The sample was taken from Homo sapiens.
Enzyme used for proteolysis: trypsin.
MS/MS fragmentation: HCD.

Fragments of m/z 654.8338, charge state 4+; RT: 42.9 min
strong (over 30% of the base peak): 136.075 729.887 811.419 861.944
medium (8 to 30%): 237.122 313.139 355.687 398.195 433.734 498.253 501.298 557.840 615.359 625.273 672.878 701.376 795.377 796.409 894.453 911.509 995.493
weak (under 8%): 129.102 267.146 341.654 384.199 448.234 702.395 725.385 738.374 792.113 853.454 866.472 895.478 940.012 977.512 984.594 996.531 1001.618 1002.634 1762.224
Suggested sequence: TGRYM(ox)IGVTYGGDDIPLSPYRIR
Probability correct: 0.99
Modifications: oxidation on M5 | Matched intensity: 73% | Source protein: Filamin-B (FLNB, O75369) | Residues: 1585-1607 | Observed mass: 2615.306 Da
Fragment ions:
501.30	y8²⁺
557.84	y9²⁺
615.36	y10²⁺
672.88	y11²⁺
701.38	y12²⁺
729.89	y13²⁺
811.42	y14²⁺
861.94	y15²⁺
996.53	y18²⁺
625.27	b5
313.14	b5²⁺
795.38	b7
398.20	b7²⁺
894.45	b8
995.49	b9
498.25	b9²⁺
136.08	immonium Y